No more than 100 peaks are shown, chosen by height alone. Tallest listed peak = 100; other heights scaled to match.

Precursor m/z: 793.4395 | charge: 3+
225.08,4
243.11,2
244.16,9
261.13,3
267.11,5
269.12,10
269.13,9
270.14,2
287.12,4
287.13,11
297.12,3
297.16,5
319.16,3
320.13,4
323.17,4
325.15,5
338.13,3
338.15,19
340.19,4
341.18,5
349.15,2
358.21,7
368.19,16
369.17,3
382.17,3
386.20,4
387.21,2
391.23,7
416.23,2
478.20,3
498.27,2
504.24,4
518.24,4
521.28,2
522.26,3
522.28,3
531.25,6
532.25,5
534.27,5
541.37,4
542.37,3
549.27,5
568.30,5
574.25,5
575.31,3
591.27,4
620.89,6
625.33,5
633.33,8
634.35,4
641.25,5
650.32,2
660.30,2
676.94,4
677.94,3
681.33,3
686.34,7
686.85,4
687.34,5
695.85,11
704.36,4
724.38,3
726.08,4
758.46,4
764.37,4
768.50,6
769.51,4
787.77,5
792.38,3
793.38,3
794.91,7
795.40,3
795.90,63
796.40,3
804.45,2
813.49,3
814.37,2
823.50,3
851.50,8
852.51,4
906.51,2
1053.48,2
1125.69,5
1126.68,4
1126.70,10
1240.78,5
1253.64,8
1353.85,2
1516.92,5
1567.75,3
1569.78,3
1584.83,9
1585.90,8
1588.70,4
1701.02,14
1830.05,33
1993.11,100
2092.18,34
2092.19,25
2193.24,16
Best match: ANTVYEGQYLLGTSIARPLIAK
Confidence in the match: good
Modified residues: none
Chemical formula: C108H176N28O32
Calculated monoisotopic mass: 2377.3005 Da
Precursor mass error: -1.6 ppm
Share of listed intensity explained: 42%
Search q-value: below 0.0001
Observed mass: 2377.297 Da
Order not fixed by the main ion series: A1-N2, G7-Q8, G12-I15, A16-R17, P18-K22
Peak identities: b3-H2O 269.13; b3 287.13; int GQY 349.15; a4 358.21; b4-H2O 368.19; b4-NH3 369.17; b4 386.20; a5 521.28; b5-H2O 531.25; y5 541.37; b5 549.27; b6-H2O 660.30; y13^2 676.94; y14^2 758.46; y7 768.50; parent-NH3^3 787.77; y15-H2O^2 813.49; y17-H2O^2 906.51; y11 1126.70; y16 1701.02; y17 1830.05; y18 1993.11; y19 2092.18; y20 2193.24

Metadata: The specimen is from Caulobacter vibrioides NA1000. Recorded for this sample: strain: NA1000; material: whole cells. For digestion, trypsin was used. Instrument: timsTOF Pro.